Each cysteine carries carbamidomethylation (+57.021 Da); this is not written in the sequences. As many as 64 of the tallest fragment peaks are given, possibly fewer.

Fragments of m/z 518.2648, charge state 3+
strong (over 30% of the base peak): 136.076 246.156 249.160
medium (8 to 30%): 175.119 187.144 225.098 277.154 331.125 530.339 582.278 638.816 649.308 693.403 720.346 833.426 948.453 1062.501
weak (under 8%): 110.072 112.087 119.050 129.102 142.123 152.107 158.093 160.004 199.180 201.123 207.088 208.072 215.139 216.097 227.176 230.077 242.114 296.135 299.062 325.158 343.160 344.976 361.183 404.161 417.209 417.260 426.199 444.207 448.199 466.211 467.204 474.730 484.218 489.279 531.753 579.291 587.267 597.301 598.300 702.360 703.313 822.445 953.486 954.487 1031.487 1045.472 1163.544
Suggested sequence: YILTNDLACKDAR - 99%
Mods: only the fixed ones
Precursor error: +0.7 ppm
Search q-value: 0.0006
Species: Dreissena polymorpha
Termini: one end was not made by the enzyme
Interpreted peaks: y1 at 175.119 | y2 at 246.156 | y3 at 361.183 | y4 at 489.279 | y5 at 649.308 | y5++ at 325.158 | y8 at 948.453 | y8++ at 474.730 | y9 at 1062.501 | y9++ at 531.753 | y10 at 1163.544 | y10++ at 582.278 | y11++ at 638.816 | b2 at 277.154 | y1-NH3 at 158.093 | y6-NH3 at 703.313 | y9-NH3 at 1045.472 | a2 at 249.160 | int(LT-CO) at 187.144 | int(IL-CO) at 199.180 | int(LT) at 215.139 | int(TN) at 216.097 | int(IL) at 227.176 | int(ND) at 230.077 | int(TND) at 331.125 | int(NDL) at 343.160 | int(CKD) at 404.161 | int(LTND) at 444.207 | Imm-R-NH3 at 112.087 | Imm-Y at 136.076

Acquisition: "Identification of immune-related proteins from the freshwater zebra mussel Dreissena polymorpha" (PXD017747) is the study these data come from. The sample derives from Dreissena polymorpha. The proteins underwent trypsin digestion. Measurements were performed with Q Exactive HF as the instrument.